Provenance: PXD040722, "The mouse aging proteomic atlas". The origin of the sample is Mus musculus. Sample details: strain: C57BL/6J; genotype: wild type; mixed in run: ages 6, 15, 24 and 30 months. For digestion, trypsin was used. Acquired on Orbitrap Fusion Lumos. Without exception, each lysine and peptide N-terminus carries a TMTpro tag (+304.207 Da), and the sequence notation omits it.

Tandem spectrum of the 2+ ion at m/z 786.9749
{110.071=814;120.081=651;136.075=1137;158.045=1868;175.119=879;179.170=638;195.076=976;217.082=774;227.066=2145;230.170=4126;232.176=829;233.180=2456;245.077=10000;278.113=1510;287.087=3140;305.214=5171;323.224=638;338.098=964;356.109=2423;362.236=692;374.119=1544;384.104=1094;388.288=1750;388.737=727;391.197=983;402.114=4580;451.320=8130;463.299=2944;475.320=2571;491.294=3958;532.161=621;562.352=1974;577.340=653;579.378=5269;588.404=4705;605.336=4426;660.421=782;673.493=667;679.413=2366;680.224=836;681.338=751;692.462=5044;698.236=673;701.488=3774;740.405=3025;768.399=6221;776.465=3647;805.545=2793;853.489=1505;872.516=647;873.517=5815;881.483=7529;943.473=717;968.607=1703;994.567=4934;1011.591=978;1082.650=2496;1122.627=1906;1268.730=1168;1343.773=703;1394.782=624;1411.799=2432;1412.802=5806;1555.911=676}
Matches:
1. WNYLLQK (confidence 0.99)
Theoretical neutral mass: 1571.9321 Da | Precursor mass error: +2.0 ppm | Share of listed intensity explained: 46% | Bonds covered: 6 of 6 | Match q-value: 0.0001 | Source protein: Thyroxine-binding globulin (Serpina7, P61939) | Observed mass: 1571.935 Da | Order not shown by the fragments: none
Assignments:
{110.071=814 [unassigned];120.081=651 [unassigned];136.075=1137 [imm. Y];158.045=1868 [unassigned];175.119=879 [unassigned];179.170=638 [unassigned];195.076=976 [unassigned];217.082=774 [unassigned];227.066=2145 [unassigned];230.170=4126 [unassigned];232.176=829 [unassigned];233.180=2456 [unassigned];245.077=10000 [unassigned];278.113=1510 [int NY];287.087=3140 [unassigned];305.214=5171 [tag ion];323.224=638 [unassigned];338.098=964 [unassigned];356.109=2423 [unassigned];362.236=692 [unassigned];374.119=1544 [unassigned];384.104=1094 [unassigned];388.288=1750 [unassigned];388.737=727 [unassigned];391.197=983 [int NYL];402.114=4580 [unassigned];451.320=8130 [y1];463.299=2944 [a1];475.320=2571 [unassigned];491.294=3958 [b1];532.161=621 [unassigned];562.352=1974 [y2-NH3];577.340=653 [a2];579.378=5269 [y2];588.404=4705 [unassigned];605.336=4426 [b2];660.421=782 [unassigned];673.493=667 [unassigned];679.413=2366 [unassigned];680.224=836 [unassigned];681.338=751 [unassigned];692.462=5044 [y3];698.236=673 [unassigned];701.488=3774 [unassigned];740.405=3025 [a3];768.399=6221 [b3];776.465=3647 [unassigned];805.545=2793 [y4];853.489=1505 [a4];872.516=647 [unassigned];873.517=5815 [unassigned];881.483=7529 [b4];943.473=717 [unassigned];968.607=1703 [y5];994.567=4934 [b5];1011.591=978 [unassigned];1082.650=2496 [y6];1122.627=1906 [b6];1268.730=1168 [unassigned];1343.773=703 [unassigned];1394.782=624 [unassigned];1411.799=2432 [unassigned];1412.802=5806 [unassigned];1555.911=676 [unassigned]}